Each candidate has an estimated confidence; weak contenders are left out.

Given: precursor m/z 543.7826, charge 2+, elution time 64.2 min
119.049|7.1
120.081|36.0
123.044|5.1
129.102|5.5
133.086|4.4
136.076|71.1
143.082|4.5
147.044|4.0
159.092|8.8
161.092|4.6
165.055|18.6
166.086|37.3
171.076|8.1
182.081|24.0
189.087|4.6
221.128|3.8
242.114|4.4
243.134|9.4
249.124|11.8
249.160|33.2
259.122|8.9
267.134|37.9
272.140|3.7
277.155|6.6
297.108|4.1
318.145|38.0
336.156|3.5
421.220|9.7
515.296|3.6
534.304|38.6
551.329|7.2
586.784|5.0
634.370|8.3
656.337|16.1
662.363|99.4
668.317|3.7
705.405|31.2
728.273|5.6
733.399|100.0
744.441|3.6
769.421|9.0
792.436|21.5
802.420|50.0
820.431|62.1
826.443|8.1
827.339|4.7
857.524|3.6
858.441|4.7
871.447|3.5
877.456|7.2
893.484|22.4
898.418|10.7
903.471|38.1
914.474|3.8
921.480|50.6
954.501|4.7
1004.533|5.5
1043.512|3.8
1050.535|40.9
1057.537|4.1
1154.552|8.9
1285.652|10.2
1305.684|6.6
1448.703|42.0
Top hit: RYTLQASTF (99%)
Formula: C49H75N13O15; Calculated mass: 1085.5506 Da; Precursor error: +0.1 ppm; Backbone bonds with an ion: 6 of 8; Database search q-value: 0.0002; Taxon: Homo sapiens; Measured neutral mass: 1085.551 Da; Residues whose order the peaks leave open: R1-T3
Assigned peaks: {"b6": 733.399, "b5": 662.363, "imm Y": 136.076, "b7": 820.431, "b8": 921.480, "b7-H2O": 802.420, "b4": 534.304, "b8-H2O": 903.471, "y2": 267.134, "y1": 166.086, "imm F": 120.081, "a6": 705.405, "a8": 893.484, "a7": 792.436, "y2-H2O": 249.124, "b3": 421.220, "a5": 634.370, "internal ST-H2O": 171.076, "internal ST-CO": 161.092, "internal ST": 189.087, "y3-H2O": 336.156}

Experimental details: Organism of origin: Homo sapiens. Sample details: material: primary tumor tissue (large intestine); clinical group: colorectal adenocarcinoma; extract: HLA class I peptides (W6/32 immunoprecipitation). Digestion protocol: none (no protease). The instrument used was Orbitrap Ascend.